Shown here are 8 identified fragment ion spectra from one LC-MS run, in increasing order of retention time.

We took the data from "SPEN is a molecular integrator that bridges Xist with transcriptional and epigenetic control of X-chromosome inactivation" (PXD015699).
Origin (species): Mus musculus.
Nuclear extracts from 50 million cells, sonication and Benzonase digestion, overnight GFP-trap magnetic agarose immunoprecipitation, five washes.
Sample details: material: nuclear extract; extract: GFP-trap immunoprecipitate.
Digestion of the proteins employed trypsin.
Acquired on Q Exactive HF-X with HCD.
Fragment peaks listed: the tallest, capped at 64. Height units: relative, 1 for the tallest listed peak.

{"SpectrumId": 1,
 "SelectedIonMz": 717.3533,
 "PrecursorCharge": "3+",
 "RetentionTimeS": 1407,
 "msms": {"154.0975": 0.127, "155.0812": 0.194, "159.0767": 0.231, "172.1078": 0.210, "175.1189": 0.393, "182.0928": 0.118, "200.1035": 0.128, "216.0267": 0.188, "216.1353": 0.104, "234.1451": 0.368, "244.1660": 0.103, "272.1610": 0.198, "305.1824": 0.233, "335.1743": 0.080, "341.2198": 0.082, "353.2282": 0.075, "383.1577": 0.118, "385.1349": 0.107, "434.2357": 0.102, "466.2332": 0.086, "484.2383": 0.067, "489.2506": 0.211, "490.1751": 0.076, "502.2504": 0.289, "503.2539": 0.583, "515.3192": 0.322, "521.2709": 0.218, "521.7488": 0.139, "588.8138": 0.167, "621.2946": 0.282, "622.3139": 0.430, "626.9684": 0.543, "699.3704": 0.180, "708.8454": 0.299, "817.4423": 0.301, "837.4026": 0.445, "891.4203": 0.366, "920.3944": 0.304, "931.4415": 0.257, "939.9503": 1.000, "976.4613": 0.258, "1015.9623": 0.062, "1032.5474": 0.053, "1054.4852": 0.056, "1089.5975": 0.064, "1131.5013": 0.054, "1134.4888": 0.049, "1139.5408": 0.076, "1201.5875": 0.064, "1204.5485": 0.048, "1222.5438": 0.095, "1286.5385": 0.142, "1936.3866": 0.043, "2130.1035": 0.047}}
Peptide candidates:
* TGLPPSRNSTSSQSQTSTASR [fairly high]
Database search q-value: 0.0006
Protein: Pre-mRNA 3'-end-processing factor FIP1 (Fip1l1, Q9D824)
Ion assignments:
159.0767 → b2
175.1189 → y1
244.1660 → a3
272.1610 → b3
434.2357 → y4
503.2539 → y5-H2O
521.2709 → y5
622.3139 → y6
626.9684 → y18+++
837.4026 → y8
891.4203 → y17++
931.4415 → y18-NH3++
939.9503 → y18++
1139.5408 → y11

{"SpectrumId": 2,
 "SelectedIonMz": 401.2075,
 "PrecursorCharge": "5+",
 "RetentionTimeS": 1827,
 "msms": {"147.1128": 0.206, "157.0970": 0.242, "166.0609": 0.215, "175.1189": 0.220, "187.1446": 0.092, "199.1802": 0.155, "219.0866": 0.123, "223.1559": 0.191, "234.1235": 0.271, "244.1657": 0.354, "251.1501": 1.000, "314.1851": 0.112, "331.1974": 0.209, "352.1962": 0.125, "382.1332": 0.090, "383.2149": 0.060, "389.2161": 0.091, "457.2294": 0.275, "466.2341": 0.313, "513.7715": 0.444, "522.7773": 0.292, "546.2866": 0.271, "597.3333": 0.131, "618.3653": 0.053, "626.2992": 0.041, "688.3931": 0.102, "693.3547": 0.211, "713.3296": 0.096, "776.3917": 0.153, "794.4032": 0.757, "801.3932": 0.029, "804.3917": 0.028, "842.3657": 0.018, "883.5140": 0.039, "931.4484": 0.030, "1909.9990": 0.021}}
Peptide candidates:
* HVKVPTDIQAAESENHAR [fairly high]
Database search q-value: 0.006
Protein: Methylcytosine dioxygenase TET2 (Tet2, Q4JK59)
Ion assignments:
175.1189 → y1
383.2149 → y3
389.2161 → b7++
626.2992 → y5
713.3296 → y6
801.3932 → b15-H2O++

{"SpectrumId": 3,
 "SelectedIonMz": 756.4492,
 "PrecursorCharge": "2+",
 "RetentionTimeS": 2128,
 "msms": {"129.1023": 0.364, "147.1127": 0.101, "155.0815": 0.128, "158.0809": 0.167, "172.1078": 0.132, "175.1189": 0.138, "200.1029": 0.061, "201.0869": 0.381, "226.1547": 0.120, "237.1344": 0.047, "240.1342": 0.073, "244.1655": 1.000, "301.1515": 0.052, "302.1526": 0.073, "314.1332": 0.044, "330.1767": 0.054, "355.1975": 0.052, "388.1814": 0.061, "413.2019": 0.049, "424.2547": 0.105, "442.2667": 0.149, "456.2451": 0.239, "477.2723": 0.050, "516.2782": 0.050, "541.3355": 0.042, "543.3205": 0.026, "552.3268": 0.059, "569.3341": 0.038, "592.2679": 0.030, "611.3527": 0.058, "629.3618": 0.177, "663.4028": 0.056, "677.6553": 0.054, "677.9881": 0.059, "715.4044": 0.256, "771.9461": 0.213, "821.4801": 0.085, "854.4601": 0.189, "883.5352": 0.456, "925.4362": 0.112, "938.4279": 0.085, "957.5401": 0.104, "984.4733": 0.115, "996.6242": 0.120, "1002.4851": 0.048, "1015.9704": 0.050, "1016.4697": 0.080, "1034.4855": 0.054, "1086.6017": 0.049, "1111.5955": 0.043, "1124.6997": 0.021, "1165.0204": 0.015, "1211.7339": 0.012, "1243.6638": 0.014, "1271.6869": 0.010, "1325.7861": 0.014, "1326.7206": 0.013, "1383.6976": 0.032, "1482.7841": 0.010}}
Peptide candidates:
* SVNSKIPALKEGLR [fairly high]
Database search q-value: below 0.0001
Protein: Kinesin-like protein KIF2C (Kif2c, Q922S8)
Ion assignments:
175.1189 → y1
301.1515 → b3
330.1767 → internal NSK
355.1975 → b7-NH3++
388.1814 → b4
442.2667 → y8++
516.2782 → b5
611.3527 → b6-H2O
629.3618 → b6
663.4028 → y12++
883.5352 → y8
996.6242 → y9
1124.6997 → y10
1211.7339 → y11
1325.7861 → y12

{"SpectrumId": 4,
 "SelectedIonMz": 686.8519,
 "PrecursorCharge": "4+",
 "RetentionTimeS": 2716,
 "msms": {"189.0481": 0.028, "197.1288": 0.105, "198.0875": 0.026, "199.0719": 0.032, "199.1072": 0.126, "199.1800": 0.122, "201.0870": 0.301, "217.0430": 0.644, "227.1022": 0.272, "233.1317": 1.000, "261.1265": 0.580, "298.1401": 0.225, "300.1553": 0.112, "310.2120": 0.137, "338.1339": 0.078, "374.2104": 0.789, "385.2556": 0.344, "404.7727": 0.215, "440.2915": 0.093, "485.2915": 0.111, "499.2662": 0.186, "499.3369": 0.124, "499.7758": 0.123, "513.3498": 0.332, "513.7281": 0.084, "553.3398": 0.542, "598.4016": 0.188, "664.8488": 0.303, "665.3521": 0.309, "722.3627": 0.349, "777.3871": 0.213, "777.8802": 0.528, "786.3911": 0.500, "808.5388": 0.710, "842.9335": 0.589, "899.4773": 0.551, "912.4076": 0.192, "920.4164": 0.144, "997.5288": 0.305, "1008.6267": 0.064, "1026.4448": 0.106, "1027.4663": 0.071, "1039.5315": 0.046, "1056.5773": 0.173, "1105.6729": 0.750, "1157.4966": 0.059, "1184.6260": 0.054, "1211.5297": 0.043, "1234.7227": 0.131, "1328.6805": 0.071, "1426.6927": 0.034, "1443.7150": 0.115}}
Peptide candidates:
* AENKPGDENANAAEVEPEAPLVVRPK [fairly high]
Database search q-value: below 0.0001
Protein: G-protein coupled receptor-associated sorting protein 1 (Gprasp1, Q5U4C1)
Ion assignments:
201.0870 → b2
298.1401 → internal PEA
300.1553 → internal AEV
310.2120 → internal PLV
404.7727 → y7++
440.2915 → y8++
499.3369 → y4
513.7281 → b10++
553.3398 → y10++
598.4016 → y5
808.5388 → y7
1008.6267 → y9
1026.4448 → b10
1105.6729 → y10
1211.5297 → b12
1234.7227 → y11
1328.6805 → y25-NH3++
Another precursor seems to contribute: M(ox)ILIQDGSQNTNVDKPLR, 3+, precursor 686.69. Ions: b2 261.1265, b3 374.2104, y3 385.2556, y4 513.3498, y9 1056.5773, y13 1443.7150

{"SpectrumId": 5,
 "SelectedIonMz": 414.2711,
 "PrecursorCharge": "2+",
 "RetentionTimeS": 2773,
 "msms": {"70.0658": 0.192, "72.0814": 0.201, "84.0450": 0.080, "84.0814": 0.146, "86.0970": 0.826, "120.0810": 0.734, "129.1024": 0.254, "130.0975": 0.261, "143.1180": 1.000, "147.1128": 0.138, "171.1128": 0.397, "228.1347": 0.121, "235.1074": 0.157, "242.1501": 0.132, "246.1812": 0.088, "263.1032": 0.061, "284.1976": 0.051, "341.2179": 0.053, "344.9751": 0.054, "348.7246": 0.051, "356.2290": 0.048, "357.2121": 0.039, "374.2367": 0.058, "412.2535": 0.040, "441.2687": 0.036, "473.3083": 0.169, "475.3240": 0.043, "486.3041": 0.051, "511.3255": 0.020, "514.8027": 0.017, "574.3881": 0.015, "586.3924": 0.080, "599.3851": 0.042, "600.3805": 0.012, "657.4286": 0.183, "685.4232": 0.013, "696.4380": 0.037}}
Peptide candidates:
* GLALVQVK [high]
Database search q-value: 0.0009
Protein: Ras-responsive element-binding protein 1 (Rreb1, Q3UH06)
Ion assignments:
72.0814 → imm(V)
84.0450 → imm(Q-NH3)
84.0814 → imm(K-NH3)
86.0970 → imm(L/I)
129.1024 → y1-H2O
143.1180 → a2
147.1128 → y1
171.1128 → b2
228.1347 → internal VQ
242.1501 → b3
246.1812 → y2
284.1976 → internal ALV
341.2179 → internal LVQ
356.2290 → y3-H2O
357.2121 → y3-NH3
374.2367 → y3
412.2535 → internal ALVQ
473.3083 → y4
586.3924 → y5
657.4286 → y6

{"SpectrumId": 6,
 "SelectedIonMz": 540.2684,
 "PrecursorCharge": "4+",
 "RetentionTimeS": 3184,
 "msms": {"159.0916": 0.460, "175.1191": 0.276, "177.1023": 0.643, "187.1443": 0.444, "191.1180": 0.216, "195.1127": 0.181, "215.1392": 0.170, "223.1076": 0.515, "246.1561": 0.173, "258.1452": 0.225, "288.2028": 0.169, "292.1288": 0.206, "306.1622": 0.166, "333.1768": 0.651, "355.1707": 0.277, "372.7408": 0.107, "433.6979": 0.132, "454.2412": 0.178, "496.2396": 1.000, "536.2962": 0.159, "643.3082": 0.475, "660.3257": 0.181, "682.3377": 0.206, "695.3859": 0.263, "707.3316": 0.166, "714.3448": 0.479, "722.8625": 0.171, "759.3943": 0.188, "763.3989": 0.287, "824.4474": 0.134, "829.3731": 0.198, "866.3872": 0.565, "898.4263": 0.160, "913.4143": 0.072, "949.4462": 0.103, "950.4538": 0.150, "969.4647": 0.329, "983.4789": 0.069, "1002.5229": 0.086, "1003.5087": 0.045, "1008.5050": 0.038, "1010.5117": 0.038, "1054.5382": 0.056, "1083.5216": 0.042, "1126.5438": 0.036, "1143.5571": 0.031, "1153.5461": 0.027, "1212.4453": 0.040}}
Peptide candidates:
* KYQETLKYQFDAFYGEK [fairly high]
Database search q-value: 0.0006
Protein: Kinesin-like protein KIF22 (Kif22, Q3V300)
Ion assignments:
258.1452 → y2-H2O
333.1768 → y3
496.2396 → y4
643.3082 → y5
714.3448 → y6
722.8625 → b11++
763.3989 → b6
829.3731 → y7

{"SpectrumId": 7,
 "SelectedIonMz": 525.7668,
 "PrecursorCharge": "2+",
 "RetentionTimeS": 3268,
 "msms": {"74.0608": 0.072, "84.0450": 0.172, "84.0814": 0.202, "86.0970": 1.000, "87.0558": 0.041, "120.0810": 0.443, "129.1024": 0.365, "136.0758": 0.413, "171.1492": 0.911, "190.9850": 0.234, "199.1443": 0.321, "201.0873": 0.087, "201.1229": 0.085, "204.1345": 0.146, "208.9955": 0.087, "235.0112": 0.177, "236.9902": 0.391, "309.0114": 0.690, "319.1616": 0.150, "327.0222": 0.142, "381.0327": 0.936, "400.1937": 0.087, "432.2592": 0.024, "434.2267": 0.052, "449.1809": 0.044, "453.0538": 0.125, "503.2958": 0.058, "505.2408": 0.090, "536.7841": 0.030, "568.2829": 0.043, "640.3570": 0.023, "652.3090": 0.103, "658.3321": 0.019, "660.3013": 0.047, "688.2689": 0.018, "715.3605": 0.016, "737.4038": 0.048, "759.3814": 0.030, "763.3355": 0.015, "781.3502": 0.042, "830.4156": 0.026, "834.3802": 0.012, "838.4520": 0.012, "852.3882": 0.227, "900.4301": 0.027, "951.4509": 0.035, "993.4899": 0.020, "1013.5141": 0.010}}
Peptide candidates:
* VVAEFWDGK [high]
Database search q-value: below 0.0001
Protein: N-acetyltransferase ESCO2 (Esco2, Q8CIB9)
Ion assignments:
84.0450 → imm(E-H2O)
84.0814 → imm(K-NH3)
120.0810 → imm(F)
129.1024 → y1-H2O
171.1492 → a2
199.1443 → b2
204.1345 → y2
319.1616 → y3
449.1809 → internal FWD
505.2408 → y4
652.3090 → y5
763.3355 → y6-H2O
781.3502 → y6
834.3802 → y7-H2O
852.3882 → y7
951.4509 → y8

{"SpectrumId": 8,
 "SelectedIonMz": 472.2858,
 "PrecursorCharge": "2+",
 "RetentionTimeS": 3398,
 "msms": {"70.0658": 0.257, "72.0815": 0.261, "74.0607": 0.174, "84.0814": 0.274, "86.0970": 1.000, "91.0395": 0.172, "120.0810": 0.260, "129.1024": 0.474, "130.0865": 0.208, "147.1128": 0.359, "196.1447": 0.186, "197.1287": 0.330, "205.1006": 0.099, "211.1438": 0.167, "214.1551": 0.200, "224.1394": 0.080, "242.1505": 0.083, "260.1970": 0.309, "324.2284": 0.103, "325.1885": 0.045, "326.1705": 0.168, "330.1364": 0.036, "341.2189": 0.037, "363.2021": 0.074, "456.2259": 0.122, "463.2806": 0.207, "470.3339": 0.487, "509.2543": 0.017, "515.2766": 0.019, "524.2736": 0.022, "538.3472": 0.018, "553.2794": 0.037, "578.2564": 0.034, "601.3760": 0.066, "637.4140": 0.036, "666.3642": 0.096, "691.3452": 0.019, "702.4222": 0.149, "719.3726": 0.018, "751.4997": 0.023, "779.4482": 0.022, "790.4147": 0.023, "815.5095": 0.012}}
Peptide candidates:
* QLTMPILK [high]
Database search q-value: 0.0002
Protein: Lysine-specific demethylase 3A (Kdm3a, Q6PCM1)
Ion assignments:
70.0658 → imm(P)
74.0607 → imm(T)
84.0814 → imm(K-NH3)
86.0970 → imm(L/I)
129.1024 → y1-H2O
130.0865 → y1-NH3
147.1128 → y1
211.1438 → internal PI
214.1551 → a2
224.1394 → b2-H2O
242.1505 → b2
260.1970 → y2
324.2284 → internal PIL
325.1885 → b3-H2O
326.1705 → b3-NH3
456.2259 → b4-H2O
463.2806 → prec-H2O++
470.3339 → y4
553.2794 → b5-H2O
601.3760 → y5
666.3642 → b6-H2O
702.4222 → y6
779.4482 → b7-H2O
815.5095 → y7